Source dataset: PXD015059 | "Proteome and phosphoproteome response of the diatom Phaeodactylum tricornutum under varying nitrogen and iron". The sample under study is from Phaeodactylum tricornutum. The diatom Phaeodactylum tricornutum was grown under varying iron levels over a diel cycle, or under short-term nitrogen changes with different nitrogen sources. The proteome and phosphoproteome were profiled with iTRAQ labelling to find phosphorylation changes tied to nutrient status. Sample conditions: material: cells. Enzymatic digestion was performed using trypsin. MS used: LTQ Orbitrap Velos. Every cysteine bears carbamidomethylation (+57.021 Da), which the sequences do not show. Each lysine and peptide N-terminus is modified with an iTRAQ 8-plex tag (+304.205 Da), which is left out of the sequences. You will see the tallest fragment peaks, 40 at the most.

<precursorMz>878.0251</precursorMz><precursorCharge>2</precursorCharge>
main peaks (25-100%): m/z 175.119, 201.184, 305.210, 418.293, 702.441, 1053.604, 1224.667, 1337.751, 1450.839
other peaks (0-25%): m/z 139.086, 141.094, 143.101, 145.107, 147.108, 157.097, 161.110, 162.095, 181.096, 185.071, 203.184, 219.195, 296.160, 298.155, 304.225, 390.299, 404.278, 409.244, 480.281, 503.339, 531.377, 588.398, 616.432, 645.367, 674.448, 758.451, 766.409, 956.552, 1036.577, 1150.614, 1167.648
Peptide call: LLGNPPTIASAQLR
Confidence: 0.99
Formula: C71[13C]7H135N22[15N]O22 | Theoretical neutral mass: 1754.0357 Da | Precursor mass error: -0.0 ppm | Bonds covered: 8 of 13 | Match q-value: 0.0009 | Protein: Citrate transporter-like domain-containing protein (PTTT1_LOCUS50112, A0A8J9TMT1) | Protein's organism: Phaeodactylum tricornutum | Observed mass: 1754.036 Da | Order not shown by the fragments: P6-T7, A9-L13
What each peak is: y1 (175.119), y6 (645.367), y7 (758.451), y9 (956.552), y10 (1053.604), y11 (1167.648), y12 (1224.667), y13 (1337.751), b1 (418.293), b2 (531.377), b3 (588.398), b4 (702.441), y10-17 (1036.577), y11-17 (1150.614), a1 (390.299), a4 (674.448), PPT internal (296.160), PPTI internal (409.244), PPTIA internal (480.281), whole tag (305.210)